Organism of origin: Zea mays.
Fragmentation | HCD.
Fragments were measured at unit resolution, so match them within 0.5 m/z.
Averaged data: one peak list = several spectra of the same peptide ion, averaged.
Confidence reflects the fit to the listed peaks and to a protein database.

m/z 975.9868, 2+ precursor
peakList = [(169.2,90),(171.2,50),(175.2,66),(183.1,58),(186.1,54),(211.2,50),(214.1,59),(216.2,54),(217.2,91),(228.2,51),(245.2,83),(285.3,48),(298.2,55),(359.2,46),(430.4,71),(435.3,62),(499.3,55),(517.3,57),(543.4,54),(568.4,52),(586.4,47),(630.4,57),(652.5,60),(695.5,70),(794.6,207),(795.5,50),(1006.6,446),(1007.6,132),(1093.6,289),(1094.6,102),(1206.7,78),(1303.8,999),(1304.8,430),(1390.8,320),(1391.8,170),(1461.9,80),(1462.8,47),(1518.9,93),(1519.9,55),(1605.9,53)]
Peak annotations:
m/z 175.2: y1
m/z 435.3: y3
m/z 695.5: y5
m/z 794.6: y6
m/z 1006.6: y8
m/z 1093.6: y9
m/z 1206.7: y10
m/z 1303.8: y11
m/z 652.5: y11++
m/z 1390.8: y12
m/z 1461.9: y13
m/z 1518.9: y14
m/z 1605.9: y15
m/z 245.2: b2
m/z 228.2: b2-NH3
m/z 543.4: b6-H2O
m/z 630.4: b7-H2O
m/z 217.2: a2
m/z 795.5: y6 M+1
m/z 1007.6: y8 M+1
m/z 1094.6: y9 M+1
m/z 1304.8: y11 M+1
m/z 1391.8: y12 M+1
m/z 1462.8: y13 M+1
m/z 1519.9: y14 M+1
Likeliest peptide: LMTSGASPLSPDVMEFLR
Chance of being right: 99%
PTMs: none | Molecular formula: C85H139N21O27S2 | Monoisotopic mass: 1949.9591 Da | Explained intensity: 83% | Bond coverage: 13 of 17